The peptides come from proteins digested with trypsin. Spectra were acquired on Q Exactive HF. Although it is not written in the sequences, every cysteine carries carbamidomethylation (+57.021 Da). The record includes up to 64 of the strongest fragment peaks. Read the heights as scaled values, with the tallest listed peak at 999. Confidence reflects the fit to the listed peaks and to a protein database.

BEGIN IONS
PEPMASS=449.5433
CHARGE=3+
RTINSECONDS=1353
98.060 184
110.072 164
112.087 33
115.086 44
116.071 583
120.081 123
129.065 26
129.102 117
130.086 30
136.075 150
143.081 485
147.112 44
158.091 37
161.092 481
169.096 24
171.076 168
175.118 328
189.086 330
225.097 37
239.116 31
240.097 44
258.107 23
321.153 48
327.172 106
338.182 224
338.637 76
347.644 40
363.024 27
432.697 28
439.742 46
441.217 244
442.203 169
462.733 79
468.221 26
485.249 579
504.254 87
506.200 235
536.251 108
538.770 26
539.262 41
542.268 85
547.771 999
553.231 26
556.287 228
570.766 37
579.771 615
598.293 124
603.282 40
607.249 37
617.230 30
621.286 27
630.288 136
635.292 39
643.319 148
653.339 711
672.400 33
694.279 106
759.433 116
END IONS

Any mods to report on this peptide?
Yes, this peptide carries oxidation on M4.

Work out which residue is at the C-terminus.
R, that is, arginine.

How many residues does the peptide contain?
The peptide is 11 residues long.

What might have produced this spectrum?
STSM[+15.9949]RDPAFYR
Probability correct: 0.99
Not ruled out: -

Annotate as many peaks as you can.
* 112.087 = immonium R-NH3
* 120.081 = immonium F
* 136.075 = immonium Y
* 158.091 = y1-NH3
* 161.092 = a2
* 169.096 = int PA
* 171.076 = b2-H2O
* 175.118 = y1
* 189.086 = b2
* 258.107 = b3-H2O
* 321.153 = y2-NH3
* 327.172 = y5(2+)
* 338.182 = y2
* 338.637 = b6-H2O(2+)
* 347.644 = b6(2+)
* 462.733 = y7(2+)
* 468.221 = y3-NH3
* 485.249 = y3
* 504.254 = y8-CH4SO(2+)
* 506.200 = int SM[+15.9949]RD
* 536.251 = y8(2+)
* 539.262 = y4-NH3
* 547.771 = y9-CH4SO(2+)
* 556.287 = y4
* 570.766 = y9-H2O(2+)
* 579.771 = y9(2+)
* 598.293 = y10-CH4SO(2+)
* 621.286 = y10-H2O(2+)
* 630.288 = y10(2+)
* 653.339 = y5
* 694.279 = b6

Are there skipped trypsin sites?
Cleavage was missed after R5, for a total of 1.

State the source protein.
Uncharacterized protein (100118531, A0A7M6UVR8), residues 422 to 432; number of other genes with the same peptide: 1.

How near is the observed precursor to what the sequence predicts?
A theoretical m/z of 449.5434 puts the error at -0.3 ppm.

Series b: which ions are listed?
b2 and b6.